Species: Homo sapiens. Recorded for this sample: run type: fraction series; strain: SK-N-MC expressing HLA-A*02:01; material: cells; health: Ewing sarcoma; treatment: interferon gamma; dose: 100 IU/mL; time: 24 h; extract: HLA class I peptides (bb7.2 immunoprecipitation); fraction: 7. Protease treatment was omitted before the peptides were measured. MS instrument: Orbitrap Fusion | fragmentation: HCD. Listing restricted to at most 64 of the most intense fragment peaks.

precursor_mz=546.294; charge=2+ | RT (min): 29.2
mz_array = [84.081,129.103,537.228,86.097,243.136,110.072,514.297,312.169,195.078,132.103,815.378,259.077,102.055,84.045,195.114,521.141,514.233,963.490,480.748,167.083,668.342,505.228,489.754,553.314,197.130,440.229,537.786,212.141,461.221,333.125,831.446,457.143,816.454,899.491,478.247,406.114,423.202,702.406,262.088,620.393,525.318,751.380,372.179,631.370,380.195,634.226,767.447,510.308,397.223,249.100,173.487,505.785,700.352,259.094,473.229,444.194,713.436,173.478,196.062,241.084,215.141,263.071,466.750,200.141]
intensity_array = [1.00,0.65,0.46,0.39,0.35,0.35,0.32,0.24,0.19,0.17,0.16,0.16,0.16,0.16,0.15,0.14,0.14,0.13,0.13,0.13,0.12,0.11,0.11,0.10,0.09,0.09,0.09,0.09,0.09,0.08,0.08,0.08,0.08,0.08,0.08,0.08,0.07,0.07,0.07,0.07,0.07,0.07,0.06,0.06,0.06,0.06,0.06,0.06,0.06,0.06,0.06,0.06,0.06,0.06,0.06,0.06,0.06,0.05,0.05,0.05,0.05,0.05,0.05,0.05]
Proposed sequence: KM[Oxidation]NAKLEEL [99%]
Mods: oxidation on M2
Calculated mass: 1090.5692 Da
Backbone bonds with an ion: 6 of 8
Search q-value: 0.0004
Observed mass: 1090.573 Da
Order not shown by the fragments: N3-A4, K5-L6
Marked peaks:
84.05  immonium E-H2O
84.08  immonium K-NH3
86.10  immonium L/I
102.06  immonium E
132.10  y1
212.14  b2-CH4SO
243.14  y2-H2O
333.13  M[Oxidation]NA internal
372.18  y3-H2O
397.22  b4-CH4SO
444.19  b4-NH3
461.22  b4
480.75  b8++
514.30  precursor-CH4SO++
525.32  b5-CH4SO
537.79  precursor-NH3++
631.37  y5
702.41  b6
767.45  b7-CH4SO
816.45  y7
831.45  b7
899.49  y8-CH4SO
963.49  y8